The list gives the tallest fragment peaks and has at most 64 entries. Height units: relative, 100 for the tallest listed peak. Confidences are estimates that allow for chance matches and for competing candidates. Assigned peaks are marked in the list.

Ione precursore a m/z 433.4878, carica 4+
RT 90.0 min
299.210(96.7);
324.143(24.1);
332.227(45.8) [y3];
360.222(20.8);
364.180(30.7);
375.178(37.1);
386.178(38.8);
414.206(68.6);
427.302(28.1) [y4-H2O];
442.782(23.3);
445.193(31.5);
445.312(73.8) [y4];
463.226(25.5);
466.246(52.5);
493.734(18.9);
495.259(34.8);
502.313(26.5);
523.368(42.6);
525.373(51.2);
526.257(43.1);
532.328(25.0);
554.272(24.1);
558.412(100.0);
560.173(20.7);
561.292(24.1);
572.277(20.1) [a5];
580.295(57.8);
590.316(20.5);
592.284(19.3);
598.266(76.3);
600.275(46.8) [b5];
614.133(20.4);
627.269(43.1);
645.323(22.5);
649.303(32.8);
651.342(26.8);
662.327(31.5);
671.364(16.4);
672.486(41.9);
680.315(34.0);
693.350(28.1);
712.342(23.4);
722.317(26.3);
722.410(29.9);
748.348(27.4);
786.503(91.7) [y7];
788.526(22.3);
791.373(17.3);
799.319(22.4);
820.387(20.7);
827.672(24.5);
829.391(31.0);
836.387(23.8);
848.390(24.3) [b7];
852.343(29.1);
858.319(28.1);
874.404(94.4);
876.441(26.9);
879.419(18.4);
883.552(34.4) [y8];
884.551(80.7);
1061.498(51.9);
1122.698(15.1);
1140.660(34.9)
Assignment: GEYIHFTPDLLLGKK
Match confidence: 0.90
PTMs: none | Chemical formula: C82H127N19O22 | Theoretical neutral mass: 1729.9403 Da | Error: -10.5 ppm | Explained intensity: 16% | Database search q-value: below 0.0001 | Protein: Calcium-activated chloride channel regulator 4 (CLCA4, Q14CN2) | Position in protein: 128-142 | Organism: Homo sapiens | Measured neutral mass: 1729.922 Da

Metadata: Organism of origin: Homo sapiens. Recorded for this sample: material: esophageal biopsy. Digestion of the proteins employed trypsin. The data come from timsTOF Pro 2.